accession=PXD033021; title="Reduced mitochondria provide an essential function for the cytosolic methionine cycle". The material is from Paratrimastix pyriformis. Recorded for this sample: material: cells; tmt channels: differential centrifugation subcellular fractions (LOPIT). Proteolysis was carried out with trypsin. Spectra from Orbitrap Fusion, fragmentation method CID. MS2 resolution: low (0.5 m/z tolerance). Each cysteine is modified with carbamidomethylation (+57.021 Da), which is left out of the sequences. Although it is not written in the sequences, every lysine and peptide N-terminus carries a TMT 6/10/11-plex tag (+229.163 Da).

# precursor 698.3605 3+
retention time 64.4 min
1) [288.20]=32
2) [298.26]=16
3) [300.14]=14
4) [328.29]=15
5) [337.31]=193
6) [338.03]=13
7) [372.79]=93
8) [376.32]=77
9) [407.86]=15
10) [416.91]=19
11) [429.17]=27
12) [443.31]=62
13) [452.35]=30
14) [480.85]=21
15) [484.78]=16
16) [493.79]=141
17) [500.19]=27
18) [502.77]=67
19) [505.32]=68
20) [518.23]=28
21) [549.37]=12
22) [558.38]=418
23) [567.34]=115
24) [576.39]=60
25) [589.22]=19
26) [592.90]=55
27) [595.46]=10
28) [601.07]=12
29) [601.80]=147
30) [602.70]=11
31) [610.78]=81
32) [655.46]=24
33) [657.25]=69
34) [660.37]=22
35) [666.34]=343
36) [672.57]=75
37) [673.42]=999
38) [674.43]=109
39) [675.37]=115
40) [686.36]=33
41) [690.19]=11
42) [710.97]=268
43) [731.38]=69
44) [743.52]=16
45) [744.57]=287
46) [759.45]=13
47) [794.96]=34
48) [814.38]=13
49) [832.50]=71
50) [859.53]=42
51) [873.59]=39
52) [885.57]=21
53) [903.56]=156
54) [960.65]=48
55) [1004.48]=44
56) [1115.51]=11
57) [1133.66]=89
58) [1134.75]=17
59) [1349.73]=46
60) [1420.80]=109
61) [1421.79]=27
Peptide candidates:
1) EEATATATESEAPAEK | very strong, 99%
PTMs: only the fixed ones
Calculated mass: 2092.0578 Da
Explained intensity: 85%
Protein match: Response regulator (PAPYR_5557, A0ABQ8UH70)
Location: 2672-2687
Organism: Paratrimastix pyriformis
Measured neutral mass: 2092.060 Da
Order not fixed by the main ion series: E1-T4
Peak annotations:
337.31	y4²⁺
372.79	y5²⁺
376.32	y1
480.85	y7²⁺
493.79	b8-H2O²⁺
502.77	b8²⁺
505.32	y2
558.38	b9-H2O²⁺ or y3-H2O
567.34	b9²⁺
576.39	y3
601.80	b10-H2O²⁺
610.78	b10²⁺
655.46	y4-H2O
660.37	b4
666.34	b11-H2O²⁺
673.42	y4
674.43	y4+i
675.37	b11²⁺
710.97	b12²⁺
731.38	b5
744.57	y5
832.50	b6
873.59	y6
885.57	b7-H2O
903.56	b7
960.65	y7
1004.48	b8
1133.66	b9
1134.75	b9+i
1349.73	b11
1420.80	b12
1421.79	b12+i